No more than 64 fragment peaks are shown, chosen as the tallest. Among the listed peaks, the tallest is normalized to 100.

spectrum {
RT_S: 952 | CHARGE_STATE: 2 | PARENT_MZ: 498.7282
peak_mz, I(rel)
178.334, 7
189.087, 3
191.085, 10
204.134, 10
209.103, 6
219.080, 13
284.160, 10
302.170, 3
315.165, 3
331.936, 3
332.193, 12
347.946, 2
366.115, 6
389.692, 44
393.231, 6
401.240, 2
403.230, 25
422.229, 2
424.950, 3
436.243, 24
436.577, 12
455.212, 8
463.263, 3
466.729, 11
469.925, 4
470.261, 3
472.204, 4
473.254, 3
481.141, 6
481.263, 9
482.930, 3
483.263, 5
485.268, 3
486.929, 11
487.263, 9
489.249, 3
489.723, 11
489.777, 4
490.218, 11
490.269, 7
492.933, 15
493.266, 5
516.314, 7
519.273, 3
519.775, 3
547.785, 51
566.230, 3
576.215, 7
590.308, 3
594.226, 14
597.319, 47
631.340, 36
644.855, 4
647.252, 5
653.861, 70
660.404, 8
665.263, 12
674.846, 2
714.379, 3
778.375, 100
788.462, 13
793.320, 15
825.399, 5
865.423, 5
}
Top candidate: SMM[Oxidation]DLAQGK
Match confidence: 99%
Runners-up: -
Error: +0.2 ppm | Intensity explained: 49% | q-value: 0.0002 | Protein: 1-pyrroline-5-carboxylate dehydrogenase (rocA, P63939) | Protein positions: 147-155 | Species: Staphylococcus aureus | Precursor neutral mass: 995.442 Da | Residues the ladder does not order: G8-K9
Peak assignments: a2 191.085, y2 204.134, b2 219.080, y3-NH3 315.165, y3 332.193, b3 366.115, y7++ 389.692, y4 403.230, y8++ 455.212, parent-CH4SO++ 466.729, b4 481.141, parent-H2O++ 489.723, parent-NH3++ 490.218, y5 516.314, a5 566.230, b5-H2O 576.215, b5 594.226, y6 631.340, b6-H2O 647.252, b6 665.263, y7-CH4SO 714.379, y7 778.375, b7 793.320

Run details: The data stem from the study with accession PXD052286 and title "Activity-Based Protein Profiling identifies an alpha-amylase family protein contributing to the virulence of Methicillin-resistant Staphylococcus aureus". The biological material was derived from Staphylococcus aureus. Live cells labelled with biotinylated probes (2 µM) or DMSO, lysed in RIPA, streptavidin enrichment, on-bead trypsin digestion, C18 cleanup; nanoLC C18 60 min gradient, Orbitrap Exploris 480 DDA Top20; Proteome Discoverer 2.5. Sample details: strain: USA300 JE2; material: cells; medium: tryptic soy agar with 100 mM MgCl2; time: 24 h growth; extract: streptavidin enrichment of probe-labelled proteins. Protease used: trypsin. Tandem mass spectra were obtained by CID.